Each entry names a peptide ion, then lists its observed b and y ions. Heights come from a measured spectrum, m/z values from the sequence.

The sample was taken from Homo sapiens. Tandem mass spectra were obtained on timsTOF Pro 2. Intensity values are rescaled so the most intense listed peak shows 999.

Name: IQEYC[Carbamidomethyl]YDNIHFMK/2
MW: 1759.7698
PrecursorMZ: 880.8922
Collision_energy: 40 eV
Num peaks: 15
242.150 549 b(2)
371.193 958 b(3)
534.256 852 b(4)
562.281 999 y(4)
694.286 811 b(5)
789.408 827 y(6)
904.435 532 y(7)
1067.498 704 y(8)
1086.420 508 b(8)
1199.504 246 b(9)
1227.529 508 y(9)
1336.563 794 b(10)
1390.592 385 y(10)
1483.631 532 b(11)
1519.634 426 y(11)

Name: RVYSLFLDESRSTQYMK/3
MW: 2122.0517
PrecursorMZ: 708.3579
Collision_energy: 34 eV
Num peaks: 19
278.153 430 y(2)
500.748 802 y(8) 2+
565.269 707 y(9) 2+
569.275 489 y(4)
619.356 481 b(5)
670.323 613 y(5)
679.324 875 y(11) 2+
683.859 678 b(11) 2+
727.375 663 b(12) 2+
766.425 408 b(6)
777.899 561 b(13) 2+
841.928 627 b(14) 2+
879.509 460 b(7)
923.460 999 b(15) 2+
988.980 715 b(16) 2+
994.536 481 b(8)
1000.488 175 y(8)
1123.578 233 b(9)
1244.558 860 y(10)

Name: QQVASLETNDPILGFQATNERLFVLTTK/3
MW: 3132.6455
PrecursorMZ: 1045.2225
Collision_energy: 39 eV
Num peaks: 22
257.124 856 b(2)
349.208 954 y(3)
356.193 597 b(3)
427.230 363 b(4)
462.292 435 y(4)
514.262 525 b(5)
627.346 506 b(6)
696.896 493 y(12) 2+
756.389 474 b(7)
760.925 999 y(13) 2+
857.436 331 b(8)
862.970 545 y(15) 2+
971.479 415 b(9)
977.614 460 y(8)
1024.581 876 y(18) 2+
1086.506 694 b(10)
1139.115 590 y(20) 2+
1189.639 513 y(21) 2+
1254.161 402 y(22) 2+
1354.219 389 y(24) 2+
1389.737 370 y(25) 2+
1439.271 636 y(26) 2+

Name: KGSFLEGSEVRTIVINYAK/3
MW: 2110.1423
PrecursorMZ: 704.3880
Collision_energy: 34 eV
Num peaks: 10
533.308 585 b(5)
608.340 898 y(5)
662.351 523 b(6)
707.409 929 y(6)
725.407 578 y(13) 2+
808.954 749 b(15) 2+
846.470 999 y(15) 2+
935.447 554 b(9)
983.026 281 b(18) 2+
992.031 375 y(18) 2+